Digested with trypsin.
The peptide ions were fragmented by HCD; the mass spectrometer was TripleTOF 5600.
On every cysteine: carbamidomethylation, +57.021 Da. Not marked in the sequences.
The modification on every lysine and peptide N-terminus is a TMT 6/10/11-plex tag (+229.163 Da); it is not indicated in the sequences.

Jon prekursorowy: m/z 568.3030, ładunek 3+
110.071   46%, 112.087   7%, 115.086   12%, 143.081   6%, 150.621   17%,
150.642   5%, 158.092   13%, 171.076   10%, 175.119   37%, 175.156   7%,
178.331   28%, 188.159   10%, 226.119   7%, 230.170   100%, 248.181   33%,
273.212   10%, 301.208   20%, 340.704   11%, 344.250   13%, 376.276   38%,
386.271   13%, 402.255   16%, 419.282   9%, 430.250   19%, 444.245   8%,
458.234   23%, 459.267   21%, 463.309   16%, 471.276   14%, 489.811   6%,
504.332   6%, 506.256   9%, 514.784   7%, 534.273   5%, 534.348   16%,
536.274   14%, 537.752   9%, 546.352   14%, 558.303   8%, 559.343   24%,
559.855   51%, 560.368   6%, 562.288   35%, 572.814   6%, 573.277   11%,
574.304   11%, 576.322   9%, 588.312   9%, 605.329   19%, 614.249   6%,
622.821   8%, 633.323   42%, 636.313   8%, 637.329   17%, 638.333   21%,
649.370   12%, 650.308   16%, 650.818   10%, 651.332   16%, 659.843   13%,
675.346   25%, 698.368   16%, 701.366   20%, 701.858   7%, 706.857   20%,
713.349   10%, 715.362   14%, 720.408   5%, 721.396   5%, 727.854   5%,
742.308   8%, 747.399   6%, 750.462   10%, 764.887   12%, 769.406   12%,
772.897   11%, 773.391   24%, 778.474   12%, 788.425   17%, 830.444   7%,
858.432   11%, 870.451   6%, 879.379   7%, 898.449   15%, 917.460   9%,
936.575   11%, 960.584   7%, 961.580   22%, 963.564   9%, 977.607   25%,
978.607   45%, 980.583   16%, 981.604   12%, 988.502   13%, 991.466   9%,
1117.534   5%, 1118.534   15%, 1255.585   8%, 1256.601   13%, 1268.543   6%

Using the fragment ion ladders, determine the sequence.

At charge 3+, a precursor m/z of 568.3030 gives a neutral mass of 1701.887 Da.

y ions: C-terminus first, starting mass water plus a proton (19.018):
y1 175.119: +156.101 = R
y 459.267: +284.148 = a gap that may be Q + R (this step gives no order)
y 588.312: +129.045 = E
y 675.346: +87.034 = S
y 788.425: +113.079 = L/I
y 917.460: +129.035 = E
y 988.502: +71.042 = A
Difference between MH+ and the last y ion: 714.39 = unidentified residues

b series, N-terminal end first, starting from the mass of a proton (1.007):
b1 301.208: +300.201 = A with the terminal +229.16
b2 430.250: +129.042 = E

Across the two ladders, b 430.250 to the complement of y 988.502: 285.15 = a gap that may be E + R, or V + W (this step gives no order)

The steps fix AE[285.15 Da]AELSE[284.148 Da]R, where a mass stands for residues that they leave open. Each L may be isoleucine.

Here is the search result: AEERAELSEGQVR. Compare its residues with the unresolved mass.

ER accounts for the 285.15 gap (calc. 285.144).
GQV accounts for the 284.148 gap (calc. 284.148).
Whole peptide: calculated 1701.885 Da, measured 1701.887.

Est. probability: 0.99
What each peak is: immonium R-NH3 112.087; y1-NH3 158.092; y1 175.119; cleaved tag 230.170; a1 273.212; b1 301.208; a2 402.255; b2 430.250; b6^2+ 458.234; y4 459.267; b7^2+ 514.784; b8^2+ 558.303; y10^2+ 572.814; y5 588.312; b9^2+ 622.821; y11^2+ 637.329; b10^2+ 651.332; y6 675.346; b4-NH3 698.368; y12^2+ 701.858; b11-NH3^2+ 706.857; b11^2+ 715.362; b12^2+ 764.887; b5-NH3 769.406; y7 788.425; b6-NH3 898.449; y8 917.460; y9 988.502